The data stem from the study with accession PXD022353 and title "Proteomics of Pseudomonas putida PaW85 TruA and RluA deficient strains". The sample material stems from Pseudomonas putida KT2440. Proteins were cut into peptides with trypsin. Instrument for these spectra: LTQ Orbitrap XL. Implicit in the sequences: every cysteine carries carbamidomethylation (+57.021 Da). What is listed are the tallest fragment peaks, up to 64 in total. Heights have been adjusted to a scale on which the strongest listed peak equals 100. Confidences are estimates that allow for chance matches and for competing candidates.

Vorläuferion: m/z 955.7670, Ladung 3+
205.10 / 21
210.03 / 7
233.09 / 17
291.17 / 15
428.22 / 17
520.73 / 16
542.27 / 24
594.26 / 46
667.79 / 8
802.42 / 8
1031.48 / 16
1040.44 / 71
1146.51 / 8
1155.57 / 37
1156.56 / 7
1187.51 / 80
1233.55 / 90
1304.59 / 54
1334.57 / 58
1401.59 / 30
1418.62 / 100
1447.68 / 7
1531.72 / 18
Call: TMEPHSASAQFFINASDNDFLNHSGK
P(correct): 0.80
Other possibilities: TMEPHSASAQFFINGTDNDFLNHSGK (confidence 0.15)
Neutral mass: 2864.279 Da
Annotation, taking the likeliest candidate:
291.17 y3
428.22 y4
542.27 y5
802.42 y7
1031.48 y9
1146.51 y10
1233.55 y11
1304.59 y12
1418.62 y13
1531.72 y14
233.09 b2
1040.44 b10
520.73 b10^2
1187.51 b11
594.26 b11^2
1334.57 b12
667.79 b12^2
1401.59 y13-NH3
205.10 a2